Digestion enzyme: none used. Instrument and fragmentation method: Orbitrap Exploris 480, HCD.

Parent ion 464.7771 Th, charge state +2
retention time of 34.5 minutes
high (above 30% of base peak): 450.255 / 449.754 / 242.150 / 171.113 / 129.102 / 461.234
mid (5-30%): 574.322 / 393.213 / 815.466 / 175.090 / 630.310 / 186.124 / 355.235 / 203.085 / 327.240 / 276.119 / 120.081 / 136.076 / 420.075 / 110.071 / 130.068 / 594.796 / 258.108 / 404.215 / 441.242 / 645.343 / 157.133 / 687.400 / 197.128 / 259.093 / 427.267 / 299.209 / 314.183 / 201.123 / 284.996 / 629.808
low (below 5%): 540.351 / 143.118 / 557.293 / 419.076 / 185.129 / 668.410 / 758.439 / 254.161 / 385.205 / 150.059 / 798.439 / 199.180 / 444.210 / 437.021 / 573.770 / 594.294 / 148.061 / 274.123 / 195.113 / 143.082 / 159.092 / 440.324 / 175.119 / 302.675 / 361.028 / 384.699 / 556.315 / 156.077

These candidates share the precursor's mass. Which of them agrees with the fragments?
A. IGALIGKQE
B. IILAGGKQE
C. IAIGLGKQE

Pick A, IGALIGKQE.

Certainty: 99%
Explained peaks: a2 (143.118) | y1 (148.061) | b2 (171.113) | b3 (242.150) | y2-H2O (258.108) | y2-NH3 (259.093) | y2 (276.119) | internal IGK (299.209) | internal GKQ (314.183) | a4 (327.240) | b4 (355.235) | y3 (404.215) | internal IGKQ (427.267) | y4-NH3 (444.210) | y4 (461.234) | y5-H2O (556.315) | y5-NH3 (557.293) | y5 (574.322) | y6 (687.400) | y7 (758.439) | y8-NH3 (798.439) | y8 (815.466)